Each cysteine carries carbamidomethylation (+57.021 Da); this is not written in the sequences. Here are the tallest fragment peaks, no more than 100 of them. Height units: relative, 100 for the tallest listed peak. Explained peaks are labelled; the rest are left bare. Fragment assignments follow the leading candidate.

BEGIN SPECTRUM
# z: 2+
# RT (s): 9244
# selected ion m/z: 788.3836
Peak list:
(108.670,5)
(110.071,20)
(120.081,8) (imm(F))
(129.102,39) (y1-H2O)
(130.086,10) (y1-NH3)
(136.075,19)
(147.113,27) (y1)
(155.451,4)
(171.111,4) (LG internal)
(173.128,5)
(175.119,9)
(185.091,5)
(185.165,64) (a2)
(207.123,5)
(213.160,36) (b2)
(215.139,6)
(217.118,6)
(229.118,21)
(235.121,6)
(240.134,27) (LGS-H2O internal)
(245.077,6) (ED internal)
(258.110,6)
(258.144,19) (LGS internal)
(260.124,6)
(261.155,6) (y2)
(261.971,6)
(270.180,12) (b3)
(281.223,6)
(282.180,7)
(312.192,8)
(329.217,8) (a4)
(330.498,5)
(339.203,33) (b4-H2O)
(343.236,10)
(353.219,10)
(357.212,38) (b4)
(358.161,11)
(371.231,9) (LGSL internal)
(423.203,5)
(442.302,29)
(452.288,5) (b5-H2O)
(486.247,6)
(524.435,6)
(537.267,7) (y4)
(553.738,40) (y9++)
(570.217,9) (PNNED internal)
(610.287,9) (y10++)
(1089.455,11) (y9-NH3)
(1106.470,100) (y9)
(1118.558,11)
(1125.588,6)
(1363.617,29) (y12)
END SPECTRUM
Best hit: VLGSLPNNEDEFNK - 0.99
Share of listed intensity explained: 69% | Protein match: Calcium channel flower (TRIADDRAFT_53141, B3RNE9) | Residues: 43-56 | Observed mass: 1574.753 Da | Residues whose order the peaks leave open: V1-L2, P6-D10, E11-F12

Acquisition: Sample: Trichoplax sp. H2. Conditions of this sample: material: whole animals. Digestion: trypsin. Acquired on Q Exactive with HCD.